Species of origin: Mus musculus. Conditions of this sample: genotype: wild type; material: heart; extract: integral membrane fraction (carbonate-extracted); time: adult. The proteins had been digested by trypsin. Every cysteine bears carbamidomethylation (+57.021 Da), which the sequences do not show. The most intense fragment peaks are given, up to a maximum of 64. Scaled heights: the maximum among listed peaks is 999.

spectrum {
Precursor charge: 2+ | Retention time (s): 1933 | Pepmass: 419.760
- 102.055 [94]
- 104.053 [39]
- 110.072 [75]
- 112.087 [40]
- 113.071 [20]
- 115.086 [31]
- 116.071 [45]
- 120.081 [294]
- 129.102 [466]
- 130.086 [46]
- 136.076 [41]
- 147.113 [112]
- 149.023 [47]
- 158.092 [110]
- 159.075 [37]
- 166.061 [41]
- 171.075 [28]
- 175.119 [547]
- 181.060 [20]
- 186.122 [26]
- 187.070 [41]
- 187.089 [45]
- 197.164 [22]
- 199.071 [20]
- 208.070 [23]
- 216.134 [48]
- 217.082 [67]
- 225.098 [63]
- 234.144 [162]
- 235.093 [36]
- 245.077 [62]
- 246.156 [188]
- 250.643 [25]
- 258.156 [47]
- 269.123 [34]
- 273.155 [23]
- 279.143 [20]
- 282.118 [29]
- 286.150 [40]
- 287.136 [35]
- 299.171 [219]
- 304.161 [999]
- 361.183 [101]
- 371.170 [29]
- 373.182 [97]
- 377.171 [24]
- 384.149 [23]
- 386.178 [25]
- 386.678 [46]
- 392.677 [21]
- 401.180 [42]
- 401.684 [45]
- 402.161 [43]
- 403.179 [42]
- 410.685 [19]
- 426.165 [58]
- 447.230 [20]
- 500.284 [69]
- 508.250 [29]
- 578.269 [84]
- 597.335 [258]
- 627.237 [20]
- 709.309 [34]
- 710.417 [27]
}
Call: KLPPVER
Reliability: confident, 98%
PTMs: none
Monoisotopic mass: 837.5072 Da
Bond coverage: 5 of 6
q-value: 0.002
Protein: Transmembrane protein 143 (Tmem143, Q8VD26)
Protein's organism: Mus musculus
Residues whose order the peaks leave open: P4-V5
Ion assignments: 175.12 [y1], 304.16 [y2], 500.28 [y4], 250.64 [y4++], 597.34 [y5], 299.17 [y5++], 710.42 [y6], 158.09 [y1-NH3], 286.15 [y2-H2O], 287.14 [y2-NH3], 102.06 [imm E], 112.09 [imm R-NH3]